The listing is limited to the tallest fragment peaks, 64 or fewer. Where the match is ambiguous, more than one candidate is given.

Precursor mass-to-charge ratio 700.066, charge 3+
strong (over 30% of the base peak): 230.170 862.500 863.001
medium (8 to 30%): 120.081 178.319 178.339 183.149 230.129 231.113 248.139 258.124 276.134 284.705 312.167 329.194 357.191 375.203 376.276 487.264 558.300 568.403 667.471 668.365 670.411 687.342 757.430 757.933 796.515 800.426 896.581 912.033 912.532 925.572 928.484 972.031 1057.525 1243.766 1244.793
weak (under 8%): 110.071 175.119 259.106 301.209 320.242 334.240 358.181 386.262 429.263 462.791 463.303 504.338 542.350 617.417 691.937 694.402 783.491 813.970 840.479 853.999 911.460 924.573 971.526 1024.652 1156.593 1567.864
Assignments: {"120.081": "immonium F", "175.119": "y1", "230.170": "whole tag", "248.139": "a2", "258.124": "b2-H2O", "259.106": "b2-NH3", "276.134": "b2", "312.167": "y3-NH3", "329.194": "y3", "357.191": "b3-H2O", "375.203": "b3", "487.264": "y5", "558.300": "y6", "568.403": "int. PIK[TMT6plex]", "667.471": "int. VPIK[TMT6plex]", "687.342": "y7", "757.430": "y12++", "757.933": "y12++ M+1", "796.515": "int. PIK[TMT6plex]VE", "800.426": "y8", "813.970": "y13++", "862.500": "y14++", "863.001": "y14++ M+1", "911.460": "y9-NH3", "912.033": "y15++", "912.532": "y15++ M+1", "924.573": "int. PIK[TMT6plex]VEQ", "925.572": "b6-NH3", "928.484": "y9", "1057.525": "y10", "1156.593": "y11"}
Best hit: QFVPIK[TMT6plex]VEQIEAGTPGR (high, 99%)
PTMs: a TMT 6/10/11-plex tag on K6 | Calculated monoisotopic mass: 2097.1785 Da | Bond coverage: 13 of 16 | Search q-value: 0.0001 | Measured neutral mass: 2097.176 Da | Order not fixed by the main ion series: Q1-F2, G13-T14, P15-G16

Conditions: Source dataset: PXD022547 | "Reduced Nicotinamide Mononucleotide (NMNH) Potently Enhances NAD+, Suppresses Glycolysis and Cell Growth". The sample material stems from Homo sapiens. Conditions of this sample: material: cultured cells. The digesting enzyme was trypsin. The measurements used Orbitrap Fusion Lumos as the mass spectrometer and HCD for fragmentation.